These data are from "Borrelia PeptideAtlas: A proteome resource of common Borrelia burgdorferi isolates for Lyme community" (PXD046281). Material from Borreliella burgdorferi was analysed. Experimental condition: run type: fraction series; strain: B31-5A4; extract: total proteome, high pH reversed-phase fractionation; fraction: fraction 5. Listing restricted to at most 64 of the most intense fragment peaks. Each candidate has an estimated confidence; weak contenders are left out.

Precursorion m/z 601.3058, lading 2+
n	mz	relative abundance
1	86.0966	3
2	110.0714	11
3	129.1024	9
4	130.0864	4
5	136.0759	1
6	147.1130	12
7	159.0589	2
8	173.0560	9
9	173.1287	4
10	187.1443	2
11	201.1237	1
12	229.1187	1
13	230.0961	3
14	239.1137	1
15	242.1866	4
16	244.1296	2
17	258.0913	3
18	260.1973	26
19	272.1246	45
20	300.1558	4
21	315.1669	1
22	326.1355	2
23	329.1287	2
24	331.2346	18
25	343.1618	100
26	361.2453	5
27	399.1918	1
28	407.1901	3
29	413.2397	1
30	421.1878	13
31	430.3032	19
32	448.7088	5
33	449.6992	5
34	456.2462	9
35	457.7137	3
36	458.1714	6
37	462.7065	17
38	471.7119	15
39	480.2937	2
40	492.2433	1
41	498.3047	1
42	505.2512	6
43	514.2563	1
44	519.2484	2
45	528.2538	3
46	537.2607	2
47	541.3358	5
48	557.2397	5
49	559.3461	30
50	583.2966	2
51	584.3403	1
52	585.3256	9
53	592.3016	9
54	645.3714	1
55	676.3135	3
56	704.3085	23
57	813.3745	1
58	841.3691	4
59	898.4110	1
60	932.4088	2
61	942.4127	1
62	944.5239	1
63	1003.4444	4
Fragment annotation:
m/z 147.11: y1+
m/z 260.20: y2+
m/z 430.30: y4+
m/z 559.35: y5+
m/z 399.19: b3+
m/z 129.10: y1-H2O+
m/z 130.09: y1-NH3+
m/z 242.19: y2-H2O+
m/z 541.34: y5-H2O+
m/z 592.30: parent-NH3++
m/z 300.16: EIG internal
m/z 413.24: EIGI internal
m/z 86.10: L/I immonium
Putative peptide: (ac)-EINNEEIGIK via the M+1 peak (confidence 0.40); else (ac)-EINN(deam)EEIGIK (confidence 0.35); else (ac)-EIN(deam)NEEIGIK (confidence 0.15)
Neutral mass: 1200.597 Da (M+1 peak)